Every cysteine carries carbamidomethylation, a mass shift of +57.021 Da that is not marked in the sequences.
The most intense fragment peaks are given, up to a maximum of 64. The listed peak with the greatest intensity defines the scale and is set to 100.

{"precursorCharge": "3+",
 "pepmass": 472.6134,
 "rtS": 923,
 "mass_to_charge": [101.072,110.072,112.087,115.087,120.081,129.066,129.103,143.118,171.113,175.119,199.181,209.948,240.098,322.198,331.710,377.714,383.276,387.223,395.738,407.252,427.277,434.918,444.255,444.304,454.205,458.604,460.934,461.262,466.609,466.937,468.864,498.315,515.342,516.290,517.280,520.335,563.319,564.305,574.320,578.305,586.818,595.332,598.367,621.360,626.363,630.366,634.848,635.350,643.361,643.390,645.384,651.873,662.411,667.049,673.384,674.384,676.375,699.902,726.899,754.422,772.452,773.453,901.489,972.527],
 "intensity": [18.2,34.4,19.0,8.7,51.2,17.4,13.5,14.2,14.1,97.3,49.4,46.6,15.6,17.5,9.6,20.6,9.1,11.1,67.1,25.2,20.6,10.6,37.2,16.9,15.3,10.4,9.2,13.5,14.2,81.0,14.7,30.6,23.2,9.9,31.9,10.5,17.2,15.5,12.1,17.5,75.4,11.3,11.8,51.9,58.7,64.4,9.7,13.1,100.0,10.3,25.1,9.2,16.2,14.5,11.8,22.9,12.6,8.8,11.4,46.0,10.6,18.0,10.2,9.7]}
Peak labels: 643.361 is y10-NH3++, 175.119 is y1, 466.937 is prec-NH3+++, 586.818 is y9-NH3++, 395.738 is y6++, 626.363 is b5, 621.360 is b10++, 120.081 is imm. F, 199.181 is a2, 754.422 is b6, 517.280 is y8++, 498.315 is y4-NH3, 645.384 is y5-NH3, 515.342 is y4, 427.277 is y3-NH3, 377.714 is b6++, 112.087 is imm. R-NH3, 101.072 is imm. Q, 444.304 is y3, 662.411 is y5, 466.609 is prec-H2O+++, 598.367 is a5, 595.332 is y9++, 387.223 is y6-NH3++, 434.918 is y10+++, 901.489 is b7, 972.527 is b8, 331.710 is y5++, 651.873 is y10++, 383.276 is b3
Top hit: IIRNEQFAIRR
P(correct): 99%
Modifications: none; Theoretical neutral mass: 1414.8157 Da; Precursor error: +1.9 ppm; Bonds covered: 8 of 10; Source protein: M-phase inducer phosphatase 2 (CDC25B, P30305); Residues: 138-148; Taxon: Homo sapiens; Measured neutral mass: 1414.818 Da

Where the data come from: The sample originates from Homo sapiens. Proteins were cut into peptides with trypsin. Spectra were acquired by HCD fragmentation.